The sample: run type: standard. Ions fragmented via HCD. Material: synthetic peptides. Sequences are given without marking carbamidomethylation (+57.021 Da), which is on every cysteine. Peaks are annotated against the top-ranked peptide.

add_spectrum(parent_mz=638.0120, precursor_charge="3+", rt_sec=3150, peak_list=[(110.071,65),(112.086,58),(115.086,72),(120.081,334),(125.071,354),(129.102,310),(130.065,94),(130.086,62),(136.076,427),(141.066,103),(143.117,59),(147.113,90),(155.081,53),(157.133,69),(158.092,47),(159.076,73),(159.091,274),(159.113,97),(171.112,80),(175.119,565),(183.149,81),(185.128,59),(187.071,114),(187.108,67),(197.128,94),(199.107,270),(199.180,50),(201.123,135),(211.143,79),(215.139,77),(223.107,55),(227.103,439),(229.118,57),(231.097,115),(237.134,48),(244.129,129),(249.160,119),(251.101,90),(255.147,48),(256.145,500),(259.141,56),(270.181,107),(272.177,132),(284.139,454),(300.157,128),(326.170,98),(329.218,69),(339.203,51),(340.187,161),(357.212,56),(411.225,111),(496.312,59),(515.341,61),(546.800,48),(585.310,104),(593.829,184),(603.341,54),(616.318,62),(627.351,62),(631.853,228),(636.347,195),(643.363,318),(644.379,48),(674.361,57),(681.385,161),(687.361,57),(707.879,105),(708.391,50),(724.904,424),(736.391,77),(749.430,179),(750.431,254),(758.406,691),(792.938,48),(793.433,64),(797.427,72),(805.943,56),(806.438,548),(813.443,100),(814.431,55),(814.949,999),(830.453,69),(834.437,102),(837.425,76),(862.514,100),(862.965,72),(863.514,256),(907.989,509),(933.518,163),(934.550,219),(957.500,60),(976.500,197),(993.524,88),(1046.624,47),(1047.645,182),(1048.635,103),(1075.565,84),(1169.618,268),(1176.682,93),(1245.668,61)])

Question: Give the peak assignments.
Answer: 112.086 is imm R-NH3, 120.081 is imm F, 155.081 is int GP, 158.092 is y1-NH3, 159.091 is imm W, 175.119 is y1, 197.128 is int VP, 201.123 is int EV-CO, 215.139 is int IT, 229.118 is int EV, 231.097 is int TE, 256.145 is a2, 259.141 is y2-NH3, 284.139 is b2, 326.170 is int EVP, 585.310 is y10-NH3++, 593.829 is y10++, 616.318 is y5, 643.363 is y11++, 687.361 is y6, 707.879 is y12++, 758.406 is y13++, 805.943 is y14-H2O++, 806.438 is y14-NH3++, 814.949 is y14++, 834.437 is y7, 907.989 is y15++, 1169.618 is y10-NH3

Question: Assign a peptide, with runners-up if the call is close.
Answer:
1) PWITEVPRVFAGPWTR (0.99)

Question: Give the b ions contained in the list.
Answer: b2.